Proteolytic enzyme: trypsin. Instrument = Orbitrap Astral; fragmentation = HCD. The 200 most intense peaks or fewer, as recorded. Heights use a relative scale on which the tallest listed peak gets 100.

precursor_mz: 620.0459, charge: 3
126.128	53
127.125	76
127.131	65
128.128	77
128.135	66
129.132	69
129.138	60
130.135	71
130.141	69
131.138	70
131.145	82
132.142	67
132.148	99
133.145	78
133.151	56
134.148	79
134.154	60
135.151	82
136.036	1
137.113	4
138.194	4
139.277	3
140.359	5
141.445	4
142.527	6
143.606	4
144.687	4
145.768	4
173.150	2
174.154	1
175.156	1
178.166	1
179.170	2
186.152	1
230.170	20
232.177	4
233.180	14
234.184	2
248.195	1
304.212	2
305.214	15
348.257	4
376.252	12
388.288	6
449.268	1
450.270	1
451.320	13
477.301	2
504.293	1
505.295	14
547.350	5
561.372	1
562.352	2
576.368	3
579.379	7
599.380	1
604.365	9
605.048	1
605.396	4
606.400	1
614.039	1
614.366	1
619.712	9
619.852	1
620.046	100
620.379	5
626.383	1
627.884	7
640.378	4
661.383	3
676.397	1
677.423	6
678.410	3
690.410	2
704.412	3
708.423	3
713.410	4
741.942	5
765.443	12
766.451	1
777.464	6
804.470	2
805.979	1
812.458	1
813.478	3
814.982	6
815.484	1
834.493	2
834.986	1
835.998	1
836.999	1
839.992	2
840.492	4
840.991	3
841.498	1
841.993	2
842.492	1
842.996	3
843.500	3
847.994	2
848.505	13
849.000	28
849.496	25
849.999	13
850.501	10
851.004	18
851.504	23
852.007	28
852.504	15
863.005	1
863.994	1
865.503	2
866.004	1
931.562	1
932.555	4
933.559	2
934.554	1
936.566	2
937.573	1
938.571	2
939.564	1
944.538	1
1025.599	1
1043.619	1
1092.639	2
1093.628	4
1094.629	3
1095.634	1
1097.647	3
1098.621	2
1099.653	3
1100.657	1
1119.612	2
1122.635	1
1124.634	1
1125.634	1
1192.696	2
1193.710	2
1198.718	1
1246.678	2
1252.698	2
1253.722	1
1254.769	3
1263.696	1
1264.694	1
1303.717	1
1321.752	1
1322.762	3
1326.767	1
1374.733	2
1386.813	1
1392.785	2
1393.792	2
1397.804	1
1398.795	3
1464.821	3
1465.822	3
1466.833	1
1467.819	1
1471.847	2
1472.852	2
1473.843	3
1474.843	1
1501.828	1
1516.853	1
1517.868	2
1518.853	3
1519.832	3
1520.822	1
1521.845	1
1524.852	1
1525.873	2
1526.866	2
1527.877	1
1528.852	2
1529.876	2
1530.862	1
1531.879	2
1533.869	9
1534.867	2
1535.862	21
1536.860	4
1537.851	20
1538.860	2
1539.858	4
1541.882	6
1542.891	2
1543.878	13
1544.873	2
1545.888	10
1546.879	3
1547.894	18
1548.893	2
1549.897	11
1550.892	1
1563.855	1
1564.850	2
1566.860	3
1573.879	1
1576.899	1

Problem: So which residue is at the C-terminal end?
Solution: Lysine (K).

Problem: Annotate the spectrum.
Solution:
  451.32 y1+
  579.38 y2+
  708.42 y3+
  765.44 y4+
  599.38 y5++
  1254.77 y6+
  627.88 y6++
  677.42 y7++
  741.94 y8++
  376.25 b1+
  505.30 b2+
  604.37 b3+
  661.38 b4+
  547.35 b5++
  640.38 b7++
  704.41 b8++
  561.37 y2-H2O+
  562.35 y2-NH3+
  690.41 y3-H2O+
  348.26 a1+
  477.30 a2+
  576.37 a3+
  614.04 precursor-H2O+++
  614.37 precursor-NH3+++
  620.05 precursor+++
  676.40 GK[+304.2071]GE internal
  305.21 cleaved tag
  126.13 reporter
  127.13 reporter
  127.13 reporter
  128.13 reporter
  128.14 reporter
  129.13 reporter
  129.14 reporter
  130.14 reporter
  130.14 reporter
  131.14 reporter
  131.15 reporter
  132.14 reporter
  132.15 reporter
  133.15 reporter
  133.15 reporter
  134.15 reporter
  134.15 reporter
  135.15 reporter
  620.38 precursor+++ isotope
  766.45 y4+ isotope

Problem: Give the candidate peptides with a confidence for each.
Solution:
1) [+304.2071]-AEVGK[+304.2071]GEQK[+304.2071] [0.99]

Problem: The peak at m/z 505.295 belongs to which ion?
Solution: m/z: 505.295 | Ion: b2+ | Description: the first 2 residues (AE), charge 1+

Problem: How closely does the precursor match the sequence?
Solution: The theoretical value, m/z 620.0453, yields a relative error of +0.9 ppm.

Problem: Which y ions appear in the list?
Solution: y1, y2, y3, y4, y5, y6, y7 and y8.